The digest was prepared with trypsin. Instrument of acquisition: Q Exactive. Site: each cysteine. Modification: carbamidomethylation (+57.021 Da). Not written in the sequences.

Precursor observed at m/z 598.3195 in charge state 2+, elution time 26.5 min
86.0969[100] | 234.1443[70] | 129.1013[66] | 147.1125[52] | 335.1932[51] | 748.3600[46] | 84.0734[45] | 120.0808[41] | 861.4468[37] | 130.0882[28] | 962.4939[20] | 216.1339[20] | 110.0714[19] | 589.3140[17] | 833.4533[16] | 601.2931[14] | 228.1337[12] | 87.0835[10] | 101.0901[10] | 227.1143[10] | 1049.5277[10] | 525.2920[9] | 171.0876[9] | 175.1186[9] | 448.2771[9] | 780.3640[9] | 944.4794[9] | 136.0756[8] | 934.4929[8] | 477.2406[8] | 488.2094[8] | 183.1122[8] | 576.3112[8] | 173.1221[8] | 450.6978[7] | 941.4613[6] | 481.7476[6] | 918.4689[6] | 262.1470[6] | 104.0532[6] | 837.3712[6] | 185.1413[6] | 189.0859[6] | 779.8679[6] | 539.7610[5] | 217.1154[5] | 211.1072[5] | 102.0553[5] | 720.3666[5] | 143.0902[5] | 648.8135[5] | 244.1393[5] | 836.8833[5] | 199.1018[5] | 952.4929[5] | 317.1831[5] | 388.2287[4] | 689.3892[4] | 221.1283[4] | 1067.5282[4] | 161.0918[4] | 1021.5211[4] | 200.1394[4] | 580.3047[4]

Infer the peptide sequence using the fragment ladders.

Neutral precursor mass: 1194.624 Da, from m/z 598.3195 at charge 2+.

Start at 19.018 (water plus a proton) and follow the y series from the C-terminus:
y1 147.1125: +128.0947 = K
y2 234.1443: +87.0318 = S
y3 335.1932: +101.0489 = T
y4 448.2771: +113.0839 = L/I
y? 952.4929: +504.2158 = a gap that this step does not resolve
Last y ion to whole peptide (MH+): 243.14 = a gap that may be D + K, or R + S (this step gives no order)

From the N-terminus, the b series, with one proton (1.007) as its origin:
b2 244.1393: +243.1320 = a gap that may be D + K, or R + S (this step gives no order)
b4 488.2094: +244.0701 = a gap that may be D + E, or M(+15.99) + P (this step gives no order)
b5 601.2931: +113.0837 = L/I
b6 748.3600: +147.0669 = F
b7 861.4468: +113.0868 = L/I
b8 962.4939: +101.0471 = T
b9 1049.5277: +87.0338 = S
Gap from the last b ion to MH+ - H2O: 128.09 = K

Putting the steps together: <gap 243.1320><gap 244.0701>LFLTSK. This is not a full sequence. Read L as L or I.

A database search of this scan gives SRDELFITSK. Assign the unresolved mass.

- SR: calculated 243.133, observed 243.1320
- DE: calculated 244.070, observed 244.0701
Total: 1194.624 Da calculated, 1194.624 Da from the precursor.

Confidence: 99%
Peaks accounted for: immonium L/I = 86.0969, immonium E = 102.0553, immonium F = 120.0808, y1-H2O = 129.1013, y1-NH3 = 130.0882, y1 = 147.1125, internal-TS-CO = 161.0918, internal-TS = 189.0859, y2-H2O = 216.1339, y2-NH3 = 217.1154, b2-NH3 = 227.1143, y2 = 234.1443, b2 = 244.1393, y3-H2O = 317.1831, y3 = 335.1932, y4 = 448.2771, b8 2+ = 481.7476, b4 = 488.2094, precursor-H2O 2+ = 589.3140, b5 = 601.2931, a6 = 720.3666, b6 = 748.3600, a7 = 833.4533, b7 = 861.4468, y8-H2O = 934.4929, b8-H2O = 944.4794, y8 = 952.4929, b8 = 962.4939, b9 = 1049.5277